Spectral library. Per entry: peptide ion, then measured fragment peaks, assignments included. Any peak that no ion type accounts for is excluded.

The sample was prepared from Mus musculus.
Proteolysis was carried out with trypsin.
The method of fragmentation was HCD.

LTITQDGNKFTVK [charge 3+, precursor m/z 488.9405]
{101.071, 17} immonium Q
{120.081, 38} immonium F
{129.102, 50} y1-18
{130.086, 30} y1-17
{147.113, 40} y1
{187.144, 100} a2
{197.128, 22} b2-18
{201.123, 5} int(TV)
{212.103, 4} int(TQ-18)
{215.139, 39} b2
{230.113, 14} int(TQ)
{246.181, 10} y2
{345.140, 4} int(TQD)
{347.229, 7} y3
{397.232, 4} y7(2+)
{454.745, 5} y8(2+)
{494.297, 12} y4
{509.769, 11} y9-18(2+)
{510.262, 16} y9-17(2+)
{518.774, 4} y9(2+)
{569.298, 14} y10(2+)
{622.393, 4} y5
{793.456, 15} y7
{890.476, 4} y8-18
{891.463, 5} y8-17
{908.483, 41} y8
{1019.518, 10} y9-17
{1036.543, 5} y9
{1137.591, 11} y10
Confidence: very strong, 99%

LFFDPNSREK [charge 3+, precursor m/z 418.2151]
{102.055, 1} immonium E
{120.081, 100} immonium F
{129.102, 16} y1-18
{130.086, 7} y1-17
{147.113, 8} y1
{184.108, 1} int(PN-28)
{212.103, 4} int(PN)
{233.165, 20} a2
{235.108, 7} int(FD-28)
{258.145, 1} y2-18
{261.159, 2} b2
{263.102, 4} int(FD)
{267.149, 13} int(FF-28)
{295.144, 3} int(FF)
{356.690, 2} y6-18(2+)
{357.181, 4} y6-17(2+)
{365.695, 26} y6(2+)
{410.170, 2} int(FFD)
{423.209, 2} y7(2+)
{455.236, 2} int(PNSR)
{502.264, 1} y4-17
{519.288, 6} y4
{584.278, 2} int(PNSRE)
{615.320, 1} y5-18
{616.305, 4} y5-17
{633.331, 13} y5
{712.372, 2} y6-18
{713.358, 4} y6-17
{730.384, 34} y6
{845.410, 5} y7
Confidence: very strong, 99%

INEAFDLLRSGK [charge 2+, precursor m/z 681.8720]
{102.055, 22} immonium E
{120.081, 44} immonium F
{129.102, 58} y1-18
{130.086, 34} y1-17
{147.113, 42} y1
{199.181, 12} int(LL-28)
{200.140, 14} a2
{201.087, 10} int(EA)
{211.108, 28} b2-17
{216.098, 21} int(NE-28)
{226.082, 26} int(NE-18)
{227.175, 6} int(LL)
{228.134, 86} b2
{229.119, 6} int(DL)
{244.093, 62} int(NE)
{291.166, 16} y3
{297.119, 11} int(NEA-18)
{315.130, 36} int(NEA)
{334.139, 8} int(AFD)
{340.150, 22} b3-17
{357.177, 39} b3
{411.187, 12} b4-17
{428.214, 7} b4
{430.241, 7} y4-17
{447.267, 28} y4
{468.269, 8} y8(2+)
{503.788, 6} y9(2+)
{560.352, 27} y5
{616.818, 6} y11-17(2+)
{625.330, 9} y11(2+)
{656.408, 10} y6-17
{673.435, 71} y6
{771.438, 6} y7-17
{788.463, 71} y7
{917.523, 8} y8-18
{935.531, 100} y8
{1006.568, 75} y9
{1117.600, 7} y10-18
{1135.611, 45} y10
{1249.654, 16} y11
Confidence: very strong, 99%

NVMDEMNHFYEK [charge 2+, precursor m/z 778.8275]
{102.056, 2} immonium E
{104.053, 10} immonium M
{110.072, 10} immonium H
{120.081, 5} immonium F
{129.102, 13} y1-18
{130.086, 9} y1-17
{136.076, 8} immonium Y
{147.113, 12} y1
{186.124, 100} a2
{214.119, 29} b2
{245.077, 3} int(DE)
{247.075, 3} int(MD)
{252.109, 5} int(NH)
{257.140, 2} int(HF-28)
{258.145, 8} y2-18
{276.155, 4} y2
{283.144, 3} int(FY-28)
{285.134, 3} int(HF)
{311.139, 1} int(FY)
{345.160, 2} b3
{376.117, 4} int(MDE)
{383.149, 3} int(MNH)
{399.178, 3} int(NHF)
{439.219, 6} y3
{530.218, 2} int(MNHF)
{586.288, 7} y4
{723.347, 6} y5
{837.388, 4} y6
{968.431, 4} y7
{1097.471, 2} y8
{1212.498, 4} y9
{1343.542, 4} y10
Confidence: very strong, 99%

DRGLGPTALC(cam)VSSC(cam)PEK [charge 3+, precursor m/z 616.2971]
{102.055, 7} immonium E
{129.102, 100} y1-18
{130.086, 20} y1-17
{133.043, 23} immonium C(cam)
{147.113, 30} y1
{258.145, 7} y2-18
{276.156, 6} y2
{340.180, 6} b7-18(2+)
{373.208, 39} y3
{375.698, 14} b8-18(2+)
{442.241, 6} b4
{499.262, 10} b5
{533.239, 7} y4
{620.273, 10} y5
{679.353, 15} b7-18
{697.362, 9} b7
{707.304, 35} y6
{740.405, 21} a8
{768.400, 34} b8
{806.371, 23} y7
{853.488, 15} a9
{881.484, 18} b9
{966.404, 15} y8
Confidence: very strong, 99%

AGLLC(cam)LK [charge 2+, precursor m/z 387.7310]
{101.071, 16} a2
{129.066, 23} b2
{129.102, 94} y1-18
{130.086, 53} y1-17
{133.043, 10} immonium C(cam)
{147.113, 83} y1
{242.150, 50} b3
{242.186, 13} y2-18
{260.197, 47} y2
{402.217, 6} y3-18
{420.228, 100} y3
Confidence: strong, 90%